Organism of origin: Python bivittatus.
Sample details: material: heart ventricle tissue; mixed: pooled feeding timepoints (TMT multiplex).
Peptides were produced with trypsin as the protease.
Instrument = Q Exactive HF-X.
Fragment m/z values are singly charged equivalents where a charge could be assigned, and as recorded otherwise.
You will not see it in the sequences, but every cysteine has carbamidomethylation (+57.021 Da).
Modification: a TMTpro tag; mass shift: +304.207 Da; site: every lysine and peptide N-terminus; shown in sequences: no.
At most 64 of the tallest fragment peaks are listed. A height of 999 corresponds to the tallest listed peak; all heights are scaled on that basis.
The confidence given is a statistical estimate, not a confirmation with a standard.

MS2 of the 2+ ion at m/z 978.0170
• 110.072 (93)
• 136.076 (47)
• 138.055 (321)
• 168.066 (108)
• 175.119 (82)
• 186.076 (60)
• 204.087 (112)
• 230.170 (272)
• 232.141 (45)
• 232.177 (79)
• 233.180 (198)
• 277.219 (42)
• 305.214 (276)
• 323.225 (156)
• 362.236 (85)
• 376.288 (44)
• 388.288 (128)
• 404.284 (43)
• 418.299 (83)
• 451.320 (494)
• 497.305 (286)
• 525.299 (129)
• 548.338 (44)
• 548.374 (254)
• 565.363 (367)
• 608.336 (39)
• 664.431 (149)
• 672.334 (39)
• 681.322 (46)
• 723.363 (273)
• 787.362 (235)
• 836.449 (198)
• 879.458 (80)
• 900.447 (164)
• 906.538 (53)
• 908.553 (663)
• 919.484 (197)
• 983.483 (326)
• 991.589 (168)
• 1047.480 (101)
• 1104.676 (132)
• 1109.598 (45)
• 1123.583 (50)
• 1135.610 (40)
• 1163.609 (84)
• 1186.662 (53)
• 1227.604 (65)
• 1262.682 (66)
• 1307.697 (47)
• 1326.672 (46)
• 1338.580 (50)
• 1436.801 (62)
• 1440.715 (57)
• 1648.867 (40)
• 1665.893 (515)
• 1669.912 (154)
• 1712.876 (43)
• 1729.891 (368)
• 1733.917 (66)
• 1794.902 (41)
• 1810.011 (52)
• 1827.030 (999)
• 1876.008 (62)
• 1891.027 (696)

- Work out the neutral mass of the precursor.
  M = (m/z − 1.00728) × 2 = 1954.019 Da.

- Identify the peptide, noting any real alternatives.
  - GYM[Oxidation]DLM[Oxidation]PFVNK | firm, 99%

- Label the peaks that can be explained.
  y5 908.553
y1 451.320
y2 565.363
b6-CH4SO 983.483
a2 497.305
whole tag 305.214
b4-CH4SO 723.363
b4 787.362
b5-CH4SO 836.449
y6-CH4SO 991.589
b5 900.447
y3 664.431
y7-CH4SO 1104.676
b2 525.299
b6 1047.480
b1 362.236
b8-CH4SO 1227.604
b10-CH4SO 1440.715
immonium Y 136.076
b9-CH4SO 1326.672
y2-NH3 548.338
b3 672.334
b3-CH4SO 608.336

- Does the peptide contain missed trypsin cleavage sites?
  Zero missed sites.

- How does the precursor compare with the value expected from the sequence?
  The error is +0.3 ppm relative to the theoretical m/z of 978.0167.